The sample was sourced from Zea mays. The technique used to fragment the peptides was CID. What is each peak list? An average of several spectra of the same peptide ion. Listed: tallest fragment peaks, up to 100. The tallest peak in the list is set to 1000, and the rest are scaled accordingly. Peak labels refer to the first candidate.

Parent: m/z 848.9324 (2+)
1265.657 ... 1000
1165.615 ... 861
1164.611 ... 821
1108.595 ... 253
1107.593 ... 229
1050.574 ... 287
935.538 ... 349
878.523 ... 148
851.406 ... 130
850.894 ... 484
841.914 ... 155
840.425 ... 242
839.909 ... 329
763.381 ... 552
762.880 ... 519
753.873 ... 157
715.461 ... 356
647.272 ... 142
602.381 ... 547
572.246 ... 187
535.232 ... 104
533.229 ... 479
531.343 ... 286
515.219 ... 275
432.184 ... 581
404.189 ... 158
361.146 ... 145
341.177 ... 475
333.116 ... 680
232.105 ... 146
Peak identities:
531.343 y5
602.381 y6
715.461 y7
878.523 y8
935.538 y9
1050.574 y10
1107.593 y11
1164.611 y12
1265.657 y13
762.880 y15^2+
333.116 b3
432.184 b4
533.229 b5
647.272 b7
753.873 y15-H2O^2+
515.219 b5-H2O
572.246 b6-H2O
404.189 a4
839.909 parent-H2O^2+
361.146 internal-C(+57.02)VT
763.381 y15^2+ 13C
840.425 parent-H2O^2+ 13C
1108.595 y11 13C
1165.615 y12 13C
Best match: TAC(+57.02)VTGGN(+0.98)GYIASALIK
Certainty: 99%
Explained intensity: 87% | Cleavages seen: 11 of 16 | Residues whose order the peaks leave open: T1-A2, S13-K17